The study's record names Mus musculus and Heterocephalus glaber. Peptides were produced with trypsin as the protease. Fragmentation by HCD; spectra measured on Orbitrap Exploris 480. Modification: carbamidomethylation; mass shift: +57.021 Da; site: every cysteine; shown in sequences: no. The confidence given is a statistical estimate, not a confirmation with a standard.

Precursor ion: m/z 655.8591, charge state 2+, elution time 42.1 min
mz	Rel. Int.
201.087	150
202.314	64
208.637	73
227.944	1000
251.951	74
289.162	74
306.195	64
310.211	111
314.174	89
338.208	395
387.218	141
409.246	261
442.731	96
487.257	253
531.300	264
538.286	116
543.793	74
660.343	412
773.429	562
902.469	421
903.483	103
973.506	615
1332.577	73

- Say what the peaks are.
  201.087: internal AE | 289.162: y2 | 310.211: a3 | 338.208: b3 | 387.218: y6++ | 409.246: b4 | 442.731: y7-H2O++ | 487.257: y8++ | 531.300: y4 | 538.286: b5 | 660.343: y5 | 773.429: y6 | 902.469: y7 | 973.506: y8

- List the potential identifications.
  [-17.0265]-QLIAELENKNR
Match confidence: high
Also possible: none

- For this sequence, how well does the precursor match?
  Theoretical m/z 655.8568; mass error +3.5 ppm.